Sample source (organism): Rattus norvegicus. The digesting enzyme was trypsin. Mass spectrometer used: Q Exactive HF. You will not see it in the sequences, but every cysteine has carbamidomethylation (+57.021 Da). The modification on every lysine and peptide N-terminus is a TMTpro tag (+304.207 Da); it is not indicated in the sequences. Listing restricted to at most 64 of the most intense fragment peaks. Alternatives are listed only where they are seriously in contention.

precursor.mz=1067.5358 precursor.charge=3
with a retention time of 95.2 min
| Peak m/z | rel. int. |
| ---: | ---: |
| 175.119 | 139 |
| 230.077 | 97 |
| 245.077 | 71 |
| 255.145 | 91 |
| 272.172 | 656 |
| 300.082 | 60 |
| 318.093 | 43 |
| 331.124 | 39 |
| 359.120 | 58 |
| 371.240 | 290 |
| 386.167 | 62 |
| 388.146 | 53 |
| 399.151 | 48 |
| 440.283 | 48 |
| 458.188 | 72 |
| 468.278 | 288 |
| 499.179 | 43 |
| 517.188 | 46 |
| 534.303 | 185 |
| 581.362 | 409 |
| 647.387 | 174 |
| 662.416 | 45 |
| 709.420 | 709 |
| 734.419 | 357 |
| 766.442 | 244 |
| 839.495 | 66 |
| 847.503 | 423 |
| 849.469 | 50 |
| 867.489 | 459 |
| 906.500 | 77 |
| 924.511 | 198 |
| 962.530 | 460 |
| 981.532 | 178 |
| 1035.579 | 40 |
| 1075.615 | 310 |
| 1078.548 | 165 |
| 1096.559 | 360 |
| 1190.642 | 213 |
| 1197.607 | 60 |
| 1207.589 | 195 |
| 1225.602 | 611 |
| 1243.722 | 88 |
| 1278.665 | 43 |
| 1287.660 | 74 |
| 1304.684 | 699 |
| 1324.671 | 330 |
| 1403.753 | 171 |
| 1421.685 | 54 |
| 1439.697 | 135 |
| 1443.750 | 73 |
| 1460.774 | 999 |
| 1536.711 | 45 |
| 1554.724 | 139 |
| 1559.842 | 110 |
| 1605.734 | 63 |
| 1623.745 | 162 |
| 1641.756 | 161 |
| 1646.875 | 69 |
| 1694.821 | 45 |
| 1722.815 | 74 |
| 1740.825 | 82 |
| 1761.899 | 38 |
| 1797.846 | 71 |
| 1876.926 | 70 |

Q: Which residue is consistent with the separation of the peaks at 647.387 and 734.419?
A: A difference of 87.032 is observed; it matches serine (S), residue mass 87.032.

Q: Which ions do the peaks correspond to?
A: 175.119 y1 +R | 272.172 y2 +P | 371.240 y3 +V | 534.303 y4 +Y | 647.387 y5 +L | 734.419 y6 +S | 847.503 y7 +L | 962.530 y8 +D | 1075.615 y9 +I | 1190.642 y10 +D | 1304.684 y11 +N | 1403.753 y12 +V | 1460.774 y13 +G | 1559.842 y14 +V | 1646.875 y15 +S | 1761.899 y16 +D | 1876.926 y17 +D | 468.278 b1 +Y | 581.362 b2 +I | 709.420 b3 +Q | 766.442 b4 +G | 867.489 b5 +T | 924.511 b6 +G | 981.532 b7 +G | 1096.559 b8 +D | 1225.602 b9 +E | 1324.671 b10 +V | 1439.697 b11 +D | 1554.724 b12 +D | 1641.756 b13 +S | 1740.825 b14 +V | 1797.846 b15 +G | 255.145 y2-NH3 | 1287.660 y11-NH3 | 1443.750 y13-NH3 | 906.500 b6-H2O | 1078.548 b8-H2O | 1207.589 b9-H2O | 1421.685 b11-H2O | 1536.711 b12-H2O | 1623.745 b13-H2O | 1722.815 b14-H2O | 440.283 a1 | 839.495 a5 | 1197.607 a9 | 230.077 internal ND | 245.077 internal DE | 300.082 internal DDS-H2O | 318.093 internal DDS | 331.124 internal TGGD | 359.120 internal GGDE | 386.167 internal GVND | 458.188 internal NDID

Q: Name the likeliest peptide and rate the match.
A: YIQGTGGDEVDDSVGVNDIDLSLYVPR
Certainty: 0.99

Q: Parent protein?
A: Zinc finger CCCH domain-containing protein 15 (Zc3h15, Q6U6G5), residues 314 to 340.

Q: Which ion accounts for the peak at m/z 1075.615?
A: The peak at m/z 1075.615 is assigned to y9, which represents the last 9 residues (IDLSLYVPR), charge 1+.

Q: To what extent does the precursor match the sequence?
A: Theory gives m/z 1067.5355; the error is then +0.3 ppm.